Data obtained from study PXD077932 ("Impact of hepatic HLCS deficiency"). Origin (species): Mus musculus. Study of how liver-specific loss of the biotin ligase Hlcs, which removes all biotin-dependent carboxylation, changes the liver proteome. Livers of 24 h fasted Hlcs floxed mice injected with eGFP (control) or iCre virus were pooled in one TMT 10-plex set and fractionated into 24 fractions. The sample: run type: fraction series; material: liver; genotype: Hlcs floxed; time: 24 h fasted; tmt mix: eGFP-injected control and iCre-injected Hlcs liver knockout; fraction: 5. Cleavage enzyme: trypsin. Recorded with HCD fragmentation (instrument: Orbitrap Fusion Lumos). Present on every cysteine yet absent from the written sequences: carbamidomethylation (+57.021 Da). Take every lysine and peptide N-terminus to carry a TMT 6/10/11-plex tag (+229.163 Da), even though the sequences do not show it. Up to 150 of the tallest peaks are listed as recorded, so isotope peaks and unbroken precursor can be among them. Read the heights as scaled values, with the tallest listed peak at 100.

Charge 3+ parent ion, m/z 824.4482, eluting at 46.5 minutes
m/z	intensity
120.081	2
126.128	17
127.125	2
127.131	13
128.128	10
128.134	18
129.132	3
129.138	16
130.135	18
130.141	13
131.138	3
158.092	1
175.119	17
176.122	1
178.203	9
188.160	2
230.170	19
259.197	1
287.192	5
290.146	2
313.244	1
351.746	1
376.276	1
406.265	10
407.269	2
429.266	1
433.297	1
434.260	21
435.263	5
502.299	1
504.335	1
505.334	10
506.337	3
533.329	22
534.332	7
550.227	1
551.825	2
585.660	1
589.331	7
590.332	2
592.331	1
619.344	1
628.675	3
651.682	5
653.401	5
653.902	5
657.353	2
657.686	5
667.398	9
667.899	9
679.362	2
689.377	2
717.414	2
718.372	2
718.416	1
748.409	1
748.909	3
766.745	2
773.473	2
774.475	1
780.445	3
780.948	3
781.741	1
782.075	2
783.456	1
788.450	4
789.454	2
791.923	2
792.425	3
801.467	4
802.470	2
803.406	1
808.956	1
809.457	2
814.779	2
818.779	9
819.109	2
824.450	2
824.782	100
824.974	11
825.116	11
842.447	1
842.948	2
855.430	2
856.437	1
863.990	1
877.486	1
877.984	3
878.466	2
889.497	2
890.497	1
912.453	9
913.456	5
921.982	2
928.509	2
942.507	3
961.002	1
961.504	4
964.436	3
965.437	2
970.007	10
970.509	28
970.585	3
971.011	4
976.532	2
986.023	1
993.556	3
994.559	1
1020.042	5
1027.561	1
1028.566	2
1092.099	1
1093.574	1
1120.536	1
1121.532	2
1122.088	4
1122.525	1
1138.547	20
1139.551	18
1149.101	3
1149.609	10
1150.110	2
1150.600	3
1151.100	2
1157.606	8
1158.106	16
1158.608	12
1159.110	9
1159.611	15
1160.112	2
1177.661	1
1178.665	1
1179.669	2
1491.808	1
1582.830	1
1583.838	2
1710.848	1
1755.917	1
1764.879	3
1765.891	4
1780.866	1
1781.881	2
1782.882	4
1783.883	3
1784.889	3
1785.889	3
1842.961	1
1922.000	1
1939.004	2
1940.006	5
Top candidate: GFVPSATSKPEGHESLVDR
Confidence: secure, 99%
Also possible: none close
Modifications: only the fixed ones; Chemical formula: C103[13C]8H177N27[15N]2O34; Precursor mass error: +0.2 ppm; Matched intensity: 51%; Backbone bonds with an ion: 15 of 18; Protein: Valine--tRNA ligase (Vars1, Q9Z1Q9); Taxon: Mus musculus; Observed mass: 2470.323 Da; Order taken from the database: P4-S5, P10-E11, L16-V17
Fragment matches:
mz,ion
175.119,y1 +R
290.146,y2 +D
502.299,y4 +LV
589.331,y5 +S
718.372,y6 +E
855.430,y7 +H
912.453,y8 +G
1138.547,y10 +PE
748.409,y11^2 +K
1582.830,y12 +S
791.923,y12^2
842.447,y13^2 +T
1939.004,y16 +PSA
970.007,y16^2
287.192,b1 +G
434.260,b2 +F
533.329,b3 +V
717.414,b5 +PS
788.450,b6 +A
889.497,b7 +T
976.532,b8 +S
667.398,b9^2 +K
780.445,b11^2 +PE
808.956,b12^2 +G
877.486,b13^2 +H
158.092,y1-17
1120.536,y10-18
1121.532,y10-17
961.002,y16-18^2
961.504,y16-17^2
259.197,a1
406.265,a2
505.334,a3
818.779,precursor-17^3
824.450,precursor^3
550.227,internal PEGHE
801.467,internal PSATSK
120.081,imm(F)
230.170,intact tag
126.128,reporter ion
127.125,reporter ion
127.131,reporter ion
128.128,reporter ion
128.134,reporter ion
129.132,reporter ion
129.138,reporter ion
130.135,reporter ion
130.141,reporter ion
131.138,reporter ion
176.122,y1 M+1
407.269,a2 M+1
435.263,b2 M+1
506.337,a3 M+1
534.332,b3 M+1
590.332,y5 M+1
667.899,b9^2 M+1
718.416,b5 M+1
780.948,b11^2 M+1
789.454,b6 M+1
792.425,y12^2 M+1
802.470,internal PSATSK M+1
809.457,b12^2 M+1
819.109,precursor-17^3 M+1
842.948,y13^2 M+1
856.437,y7 M+1
890.497,b7 M+1
913.456,y8 M+1
1139.551,y10 M+1
1583.838,y12 M+1